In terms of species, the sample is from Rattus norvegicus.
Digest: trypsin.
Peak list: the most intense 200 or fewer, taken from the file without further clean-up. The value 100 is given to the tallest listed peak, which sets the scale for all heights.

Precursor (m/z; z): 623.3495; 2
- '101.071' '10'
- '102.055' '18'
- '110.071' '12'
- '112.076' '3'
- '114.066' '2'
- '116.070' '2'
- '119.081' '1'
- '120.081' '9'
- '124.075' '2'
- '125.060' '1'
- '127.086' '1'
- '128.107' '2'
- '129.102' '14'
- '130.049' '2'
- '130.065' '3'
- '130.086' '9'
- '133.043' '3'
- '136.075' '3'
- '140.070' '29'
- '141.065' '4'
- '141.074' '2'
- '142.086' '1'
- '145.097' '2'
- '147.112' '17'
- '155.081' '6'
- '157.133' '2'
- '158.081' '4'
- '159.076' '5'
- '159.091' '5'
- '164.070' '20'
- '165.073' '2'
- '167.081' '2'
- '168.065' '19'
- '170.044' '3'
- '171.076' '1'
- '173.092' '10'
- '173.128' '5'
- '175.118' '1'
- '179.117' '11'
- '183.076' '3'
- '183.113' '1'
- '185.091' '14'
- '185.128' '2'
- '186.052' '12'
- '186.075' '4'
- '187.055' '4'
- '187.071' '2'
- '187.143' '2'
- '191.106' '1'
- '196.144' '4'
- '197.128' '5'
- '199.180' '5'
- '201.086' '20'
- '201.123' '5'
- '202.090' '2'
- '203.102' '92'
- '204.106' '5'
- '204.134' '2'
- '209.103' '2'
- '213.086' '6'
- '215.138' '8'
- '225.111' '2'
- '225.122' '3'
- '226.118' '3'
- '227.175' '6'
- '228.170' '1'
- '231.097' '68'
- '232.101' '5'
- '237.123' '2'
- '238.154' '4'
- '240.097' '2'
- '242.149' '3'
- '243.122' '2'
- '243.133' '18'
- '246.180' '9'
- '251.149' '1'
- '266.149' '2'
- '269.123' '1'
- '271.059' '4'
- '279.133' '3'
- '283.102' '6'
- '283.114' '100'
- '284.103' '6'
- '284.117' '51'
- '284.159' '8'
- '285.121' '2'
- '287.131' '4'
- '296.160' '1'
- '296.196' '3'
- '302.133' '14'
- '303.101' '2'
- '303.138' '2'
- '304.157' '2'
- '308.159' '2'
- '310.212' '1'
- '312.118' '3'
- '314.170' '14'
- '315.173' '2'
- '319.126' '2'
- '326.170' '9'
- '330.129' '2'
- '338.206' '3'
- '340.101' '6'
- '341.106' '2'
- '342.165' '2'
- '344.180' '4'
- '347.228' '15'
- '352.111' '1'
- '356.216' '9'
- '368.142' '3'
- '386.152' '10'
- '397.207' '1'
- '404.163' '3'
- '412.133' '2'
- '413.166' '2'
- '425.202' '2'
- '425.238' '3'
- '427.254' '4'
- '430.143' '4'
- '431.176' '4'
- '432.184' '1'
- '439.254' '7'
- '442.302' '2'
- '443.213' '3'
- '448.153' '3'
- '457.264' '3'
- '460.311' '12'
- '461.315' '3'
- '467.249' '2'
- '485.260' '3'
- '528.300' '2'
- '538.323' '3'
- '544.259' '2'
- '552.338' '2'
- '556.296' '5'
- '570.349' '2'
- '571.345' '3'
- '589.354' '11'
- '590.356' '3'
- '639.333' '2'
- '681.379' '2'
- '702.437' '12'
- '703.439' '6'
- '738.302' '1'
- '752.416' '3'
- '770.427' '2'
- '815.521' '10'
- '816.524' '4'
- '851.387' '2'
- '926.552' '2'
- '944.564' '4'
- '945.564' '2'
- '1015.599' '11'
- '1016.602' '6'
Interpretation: TEAELLELTVK (99%)
Modifications: none | Chemical formula: C55H96N12O20 | Theoretical neutral mass: 1244.6864 Da | Precursor mass error: -1.6 ppm | Cleavages seen: 9 of 10 | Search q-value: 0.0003 | Order taken from the database: T1-E2
Fragment ions: 102.055: E immonium, 129.102: y1-H2O+, 130.086: y1-NH3+, 147.112: y1+, 203.102: a2+, 204.106: a2+ iso1, 213.086: b2-H2O+, 228.170: y2-H2O+, 231.097: b2+, 232.101: b2+ iso1, 246.180: y2+, 296.160: internal-AEL-H2O, 302.133: b3+, 303.138: b3+ iso1, 312.118: internal-EAE-H2O, 314.170: internal-AEL, 315.173: internal-AEL iso1, 326.170: internal-ELT-H2O, 330.129: internal-EAE, 338.206: internal-ELL-H2O, 344.180: internal-ELT, 347.228: y3+, 356.216: internal-ELL, 413.166: b4-H2O+, 427.254: internal-AELL, 431.176: b4+, 442.302: y4-H2O+, 443.213: internal-EAEL, 457.264: internal-LELT, 460.311: y4+, 461.315: y4+ iso1, 485.260: internal-ELLE, 544.259: b5+, 571.345: y5-H2O+, 589.354: y5+, 590.356: y5+ iso1, 639.333: b6-H2O+, 702.437: y6+, 703.439: y6+ iso1, 815.521: y7+, 816.524: y7+ iso1, 926.552: y8-H2O+, 944.564: y8+, 945.564: y8+ iso1, 1015.599: y9+, 1016.602: y9+ iso1